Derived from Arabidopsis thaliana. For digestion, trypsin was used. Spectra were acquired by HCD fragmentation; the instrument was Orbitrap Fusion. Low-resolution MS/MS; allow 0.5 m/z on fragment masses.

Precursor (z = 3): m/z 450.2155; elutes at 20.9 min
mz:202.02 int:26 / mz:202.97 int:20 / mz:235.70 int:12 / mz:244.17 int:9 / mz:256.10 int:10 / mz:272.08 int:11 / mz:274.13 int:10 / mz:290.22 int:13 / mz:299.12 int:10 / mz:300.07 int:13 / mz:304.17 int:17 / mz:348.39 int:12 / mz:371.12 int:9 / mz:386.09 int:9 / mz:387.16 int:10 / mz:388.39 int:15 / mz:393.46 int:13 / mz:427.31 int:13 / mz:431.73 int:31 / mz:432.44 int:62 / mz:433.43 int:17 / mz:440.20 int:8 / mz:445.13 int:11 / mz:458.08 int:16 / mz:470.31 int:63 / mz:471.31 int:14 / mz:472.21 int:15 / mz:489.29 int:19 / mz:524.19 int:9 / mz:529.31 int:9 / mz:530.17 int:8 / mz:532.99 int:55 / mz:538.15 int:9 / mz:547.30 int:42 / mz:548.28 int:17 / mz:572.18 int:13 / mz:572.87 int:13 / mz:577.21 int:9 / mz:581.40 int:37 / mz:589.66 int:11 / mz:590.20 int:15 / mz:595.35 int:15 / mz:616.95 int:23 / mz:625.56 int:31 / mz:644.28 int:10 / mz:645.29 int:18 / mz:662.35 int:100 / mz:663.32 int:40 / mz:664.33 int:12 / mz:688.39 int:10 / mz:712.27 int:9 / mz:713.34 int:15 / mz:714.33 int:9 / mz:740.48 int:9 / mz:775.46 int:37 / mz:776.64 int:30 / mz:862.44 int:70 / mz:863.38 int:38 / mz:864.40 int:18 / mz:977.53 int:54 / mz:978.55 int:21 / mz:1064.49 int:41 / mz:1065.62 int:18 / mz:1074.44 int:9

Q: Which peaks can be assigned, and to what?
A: 304.17 (y2+), 547.30 (y4+), 274.13 (y4++), 662.35 (y5+), 775.46 (y6+), 388.39 (y6++), 862.44 (y7+), 431.73 (y7++), 977.53 (y8+), 489.29 (y8++), 1064.49 (y9+), 532.99 (y9++), 625.56 (y11++), 529.31 (y4-H2O+), 644.28 (y5-H2O+), 645.29 (y5-NH3+), 548.28 (y4+ isotope), 663.32 (y5+ isotope), 863.38 (y7+ isotope), 978.55 (y8+ isotope), 1065.62 (y9+ isotope)

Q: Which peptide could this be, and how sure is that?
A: VANSDSIDDKER
Certainty: very strong

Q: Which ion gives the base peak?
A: The peak at m/z 662.35 is y5+: the last 5 residues (DDKER), charge 1+.